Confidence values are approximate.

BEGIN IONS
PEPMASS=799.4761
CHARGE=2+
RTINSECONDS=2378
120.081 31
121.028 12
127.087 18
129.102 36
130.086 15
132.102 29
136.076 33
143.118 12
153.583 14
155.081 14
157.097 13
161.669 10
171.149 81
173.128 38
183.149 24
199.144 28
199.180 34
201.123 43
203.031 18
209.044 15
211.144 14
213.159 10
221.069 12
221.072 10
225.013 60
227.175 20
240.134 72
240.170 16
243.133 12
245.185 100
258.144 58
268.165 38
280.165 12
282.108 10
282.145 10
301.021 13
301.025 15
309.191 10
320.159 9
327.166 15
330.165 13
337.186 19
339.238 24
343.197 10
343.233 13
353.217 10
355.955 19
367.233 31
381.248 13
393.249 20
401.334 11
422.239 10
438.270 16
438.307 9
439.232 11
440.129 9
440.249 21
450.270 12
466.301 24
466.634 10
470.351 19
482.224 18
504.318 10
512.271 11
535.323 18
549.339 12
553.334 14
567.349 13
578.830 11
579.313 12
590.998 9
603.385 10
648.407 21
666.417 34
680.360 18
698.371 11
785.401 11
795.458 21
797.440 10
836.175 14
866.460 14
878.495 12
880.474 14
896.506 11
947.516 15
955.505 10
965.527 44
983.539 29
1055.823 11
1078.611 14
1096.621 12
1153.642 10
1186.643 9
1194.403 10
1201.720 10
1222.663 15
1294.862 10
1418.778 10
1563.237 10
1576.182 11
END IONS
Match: VVGPLSIETSIGSLLL [99%]
Formula: C73H128N16O23
Theoretical neutral mass: 1596.9338 Da
Error: +2.4 ppm
Neutral mass: 1596.938 Da
Termini: one end was not made by the enzyme
Order not shown by the fragments: G3-P4, S13-L14
Labelled peaks: 245.19 = y2+, 171.15 = a2+, 240.13 = SIG-H2O internal, 258.14 = SIG internal, 965.53 = b10-H2O+, 268.17 = GPL internal, 666.42 = b7+, 367.23 = VGPL internal, 983.54 = b10+, 132.10 = y1+, 199.14 = b2+, 466.30 = b5+, 648.41 = b7-H2O+, 795.46 = b8+, 227.18 = y2-H2O+, 535.32 = b6-H2O+, 1222.66 = b13-H2O+, 553.33 = b6+, 1078.61 = b11-H2O+, 330.17 = SIE internal, 878.50 = b9-H2O+, 1096.62 = b11+, 896.51 = b9+, 353.22 = b4+, 1153.64 = b12+, 438.31 = a5+

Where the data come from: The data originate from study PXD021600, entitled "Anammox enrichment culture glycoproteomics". Organisms in this study: Candidatus Kuenenia stuttgartensis and Candidatus Brocadia sapporoensis. Sample details: material: enrichment culture biomass. Cleavage enzyme: trypsin. The measurements used Q Exactive as the mass spectrometer and HCD for fragmentation.